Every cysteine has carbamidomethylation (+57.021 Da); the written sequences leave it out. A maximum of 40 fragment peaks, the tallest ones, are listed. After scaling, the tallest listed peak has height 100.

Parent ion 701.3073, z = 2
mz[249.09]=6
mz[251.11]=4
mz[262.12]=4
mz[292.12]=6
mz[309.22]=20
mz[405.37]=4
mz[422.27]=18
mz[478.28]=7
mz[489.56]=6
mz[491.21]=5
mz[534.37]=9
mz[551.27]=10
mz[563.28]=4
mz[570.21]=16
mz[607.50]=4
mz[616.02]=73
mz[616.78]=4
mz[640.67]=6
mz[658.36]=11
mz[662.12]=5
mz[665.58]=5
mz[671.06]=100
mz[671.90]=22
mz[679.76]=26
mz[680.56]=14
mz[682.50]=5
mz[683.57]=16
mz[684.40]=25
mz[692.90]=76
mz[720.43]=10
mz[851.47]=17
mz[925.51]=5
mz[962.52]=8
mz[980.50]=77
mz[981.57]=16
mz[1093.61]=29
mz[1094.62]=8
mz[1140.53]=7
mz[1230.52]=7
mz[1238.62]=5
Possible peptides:
  (+43.01)-QHIEMNQSEDK [0.85]
Elemental formula: C55H88N18O23S
Monoisotopic mass: 1400.5990 Da
Matched intensity: 48%
Protein match: Uncharacterized protein YvfG (yvfG, P71066)
Position in protein: 16-26
Taxon: Bacillus subtilis
Observed mass: 1400.600 Da
Order not shown by the fragments: N6-Q7, S8-E9, D10-K11
Fragment annotation: 262.12 y2; 292.12 b2-NH3; 309.22 b2; 405.37 b3-NH3; 422.27 b3; 478.28 y4; 534.37 b4-NH3; 551.27 b4; 616.02 y10^2; 682.50 b5; 720.43 y6; 851.47 y7; 962.52 y8-H2O; 980.50 y8; 981.57 y8 iso1; 1093.61 y9; 1094.62 y9 iso1; 1140.53 b9; 1230.52 y10; 1238.62 b10-NH3

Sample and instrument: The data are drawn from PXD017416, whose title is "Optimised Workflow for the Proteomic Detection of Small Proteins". Derived from Bacillus subtilis subsp. subtilis str. 168. Experimental condition: strain: 168 trp+; material: cells; extract: Lys-C digest; method: LTQ Orbitrap Elite, CID. Fragmentation = CID. Fragment tolerance: 0.5 m/z.